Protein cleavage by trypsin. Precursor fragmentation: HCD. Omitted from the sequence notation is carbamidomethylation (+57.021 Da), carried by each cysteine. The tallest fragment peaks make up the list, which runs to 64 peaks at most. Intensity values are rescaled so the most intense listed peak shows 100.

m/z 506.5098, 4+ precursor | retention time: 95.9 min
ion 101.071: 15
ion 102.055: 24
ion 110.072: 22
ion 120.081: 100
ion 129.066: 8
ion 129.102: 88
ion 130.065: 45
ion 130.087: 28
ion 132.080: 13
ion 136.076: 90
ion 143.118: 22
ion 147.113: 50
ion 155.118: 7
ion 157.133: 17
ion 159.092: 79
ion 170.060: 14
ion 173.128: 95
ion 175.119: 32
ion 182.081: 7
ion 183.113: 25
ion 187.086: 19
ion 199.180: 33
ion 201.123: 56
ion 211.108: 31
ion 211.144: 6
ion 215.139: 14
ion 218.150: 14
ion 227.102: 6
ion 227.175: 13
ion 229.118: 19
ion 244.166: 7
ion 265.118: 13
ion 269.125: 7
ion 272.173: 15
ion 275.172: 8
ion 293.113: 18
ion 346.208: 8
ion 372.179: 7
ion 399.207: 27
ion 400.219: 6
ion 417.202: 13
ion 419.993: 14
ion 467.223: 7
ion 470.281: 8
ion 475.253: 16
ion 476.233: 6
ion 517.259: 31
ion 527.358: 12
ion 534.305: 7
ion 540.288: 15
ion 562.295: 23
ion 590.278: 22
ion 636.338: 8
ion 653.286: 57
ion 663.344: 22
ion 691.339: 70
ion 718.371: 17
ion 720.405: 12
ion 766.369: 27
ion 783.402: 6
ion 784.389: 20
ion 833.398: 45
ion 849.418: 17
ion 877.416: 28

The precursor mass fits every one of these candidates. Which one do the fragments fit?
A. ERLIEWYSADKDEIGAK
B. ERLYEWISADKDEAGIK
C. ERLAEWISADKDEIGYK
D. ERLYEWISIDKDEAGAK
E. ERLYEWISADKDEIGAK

Chosen: D (ERLYEWISIDKDEAGAK).

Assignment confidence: very high, 99%
Labelled peaks:
147.113: y1+
218.150: y2+
275.172: y3+
346.208: y4+
475.253: y5+
590.278: y6+
718.371: y7+
833.398: y8+
417.202: y8++
517.259: y10++
562.295: b4+
691.339: b5+
877.416: b6+
129.102: y1-H2O+
130.087: y1-NH3+
201.123: y2-NH3+
269.125: b2-NH3+
766.369: b12-NH3++
102.055: a1+
534.305: a4+
663.344: a5+
849.418: a6+
101.071: int(AG-CO)
129.066: int(AG)
229.118: int(ID)
265.118: int(YE-CO)
293.113: int(YE)
136.076: immonium Y
159.092: immonium W